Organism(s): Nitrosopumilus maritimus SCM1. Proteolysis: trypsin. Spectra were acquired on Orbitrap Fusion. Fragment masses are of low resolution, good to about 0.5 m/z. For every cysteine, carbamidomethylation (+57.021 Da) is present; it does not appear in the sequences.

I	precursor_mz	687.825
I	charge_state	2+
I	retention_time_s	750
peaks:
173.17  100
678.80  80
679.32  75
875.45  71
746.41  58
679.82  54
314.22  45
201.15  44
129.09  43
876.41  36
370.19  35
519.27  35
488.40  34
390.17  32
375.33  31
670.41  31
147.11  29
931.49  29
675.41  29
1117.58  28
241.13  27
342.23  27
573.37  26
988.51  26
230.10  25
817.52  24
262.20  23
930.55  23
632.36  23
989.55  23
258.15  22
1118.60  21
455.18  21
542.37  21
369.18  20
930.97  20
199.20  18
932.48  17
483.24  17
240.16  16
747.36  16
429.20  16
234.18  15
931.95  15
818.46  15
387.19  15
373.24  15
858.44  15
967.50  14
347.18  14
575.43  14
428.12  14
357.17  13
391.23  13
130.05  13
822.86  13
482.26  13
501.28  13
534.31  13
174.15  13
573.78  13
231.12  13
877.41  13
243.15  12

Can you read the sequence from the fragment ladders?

A neutral mass of 1373.635 Da follows from the precursor at m/z 687.825 with charge 2+.

y ions read from the C-terminal end; the starting point is water plus a proton (19.018):
y1 147.11: +128.09 = K/Q
y3 390.17: +243.06 = maybe D + K/Q, or E + N, or G + W, or R + S; order not shown
y4 519.27: +129.10 = E
y5 632.36: +113.09 = L/I
y6 746.41: +114.05 = N
y7 875.45: +129.04 = E
y8 988.51: +113.06 = L/I
y9 1117.58: +129.07 = E
What remains between the final y ion and the whole peptide (MH+)? 257.06 = maybe A + W, or C(+57.02) + P, or E + K/Q, or R + T; order not shown

b series | from N-terminus | start H+ (1.007):
b2 258.15: +257.14 = maybe A + W, or C(+57.02) + P, or E + K/Q, or R + T; order not shown
b3 387.19: +129.04 = E

So far the sequence reads [257.14]ELENLE[243.06](K/Q), with masses in place of the unread parts. Read L as L or I.

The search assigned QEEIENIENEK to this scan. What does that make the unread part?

QE weighs 257.101, for the gap of 257.14.
NE weighs 243.086, for the gap of 243.06.
Total: 1373.631 Da calculated, 1373.635 Da from the precursor.

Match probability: 99%
Peak identities:
m/z 129.09: y1-H2O
m/z 147.11: y1
m/z 230.10: a2
m/z 240.16: b2-H2O
m/z 241.13: b2-NH3
m/z 258.15: b2
m/z 369.18: b3-H2O
m/z 370.19: b3-NH3
m/z 373.24: y3-NH3
m/z 387.19: b3
m/z 390.17: y3
m/z 482.26: b4-H2O
m/z 483.24: b4-NH3
m/z 501.28: y4-H2O
m/z 519.27: y4
m/z 632.36: y5
m/z 678.80: p-H2O++
m/z 746.41: y6
m/z 747.36: y6 isotope
m/z 858.44: y7-NH3
m/z 875.45: y7
m/z 876.41: y7 isotope
m/z 967.50: b8-H2O
m/z 988.51: y8
m/z 1117.58: y9
m/z 1118.60: y9 isotope